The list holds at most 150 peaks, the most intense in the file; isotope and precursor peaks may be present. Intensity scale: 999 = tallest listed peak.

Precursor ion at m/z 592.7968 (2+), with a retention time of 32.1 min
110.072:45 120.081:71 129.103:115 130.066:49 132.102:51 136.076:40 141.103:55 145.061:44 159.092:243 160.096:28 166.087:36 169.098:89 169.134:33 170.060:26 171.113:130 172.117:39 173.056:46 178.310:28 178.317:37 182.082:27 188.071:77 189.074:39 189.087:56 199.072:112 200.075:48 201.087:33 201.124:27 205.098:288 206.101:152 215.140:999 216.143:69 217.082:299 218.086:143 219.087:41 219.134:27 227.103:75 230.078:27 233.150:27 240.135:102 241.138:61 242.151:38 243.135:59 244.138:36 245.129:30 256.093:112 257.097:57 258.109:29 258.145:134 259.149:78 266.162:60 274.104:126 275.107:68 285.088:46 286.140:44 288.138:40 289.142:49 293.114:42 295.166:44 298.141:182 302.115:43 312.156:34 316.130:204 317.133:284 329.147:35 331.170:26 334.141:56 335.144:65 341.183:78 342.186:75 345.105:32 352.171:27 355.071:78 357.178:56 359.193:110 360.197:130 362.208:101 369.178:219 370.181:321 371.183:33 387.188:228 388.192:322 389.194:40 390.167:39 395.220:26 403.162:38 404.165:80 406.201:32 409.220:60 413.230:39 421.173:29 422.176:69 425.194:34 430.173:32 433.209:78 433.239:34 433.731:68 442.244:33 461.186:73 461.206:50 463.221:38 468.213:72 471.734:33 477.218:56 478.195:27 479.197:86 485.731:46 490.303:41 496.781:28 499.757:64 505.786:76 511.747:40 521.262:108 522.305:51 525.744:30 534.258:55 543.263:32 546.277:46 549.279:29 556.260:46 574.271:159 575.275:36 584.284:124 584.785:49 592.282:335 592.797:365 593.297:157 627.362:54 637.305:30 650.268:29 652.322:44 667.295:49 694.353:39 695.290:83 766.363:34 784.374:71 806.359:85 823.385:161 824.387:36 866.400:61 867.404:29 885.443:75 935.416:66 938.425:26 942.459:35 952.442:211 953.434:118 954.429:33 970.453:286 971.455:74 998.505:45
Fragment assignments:
215.140  y2
592.797  precursor++
970.453  b7
159.092  imm(W)
952.442  b7-H2O
823.385  b6
593.297  precursor++ isotope
584.284  precursor-NH3++
953.434  b7-NH3
362.208  y3
806.359  b6-NH3
695.290  b5
971.455  b7 isotope
120.081  imm(F)
216.143  y2 isotope
433.731  y7-NH3++
499.757  y8++
477.218  b7-NH3++
534.258  b8++
627.362  y5
667.295  a5
584.785  precursor-NH3++ isotope
485.731  b7++
998.505  y8
110.072  imm(H)
302.115  b2
490.303  y4
413.230  int(HKF)
824.387  b6 isotope
942.459  a7
442.244  y7++
430.173  b3
525.744  b8-NH3++
160.096  imm(W) isotope
Candidates:
1) WDQQHKFPV [0.99]
Elemental formula: C56H77N15O14 | Precursor mass error: +1.4 ppm | Intensity explained: 32% | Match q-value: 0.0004 | From protein: Plasma protease C1 inhibitor (SERPING1, P05155) | Protein positions: 482-490 | Protein's organism: Homo sapiens | Termini: one end was not made by the enzyme | Order taken from the database: none

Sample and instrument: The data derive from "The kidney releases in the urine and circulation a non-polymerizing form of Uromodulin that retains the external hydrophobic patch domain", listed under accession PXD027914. In terms of species, the sample is from Homo sapiens. Sample conditions: method: Orbitrap Fusion Lumos, chymotrypsin digest, EThcD. Digestion of the proteins employed chymotrypsin. Note that fragmentation was by HCD.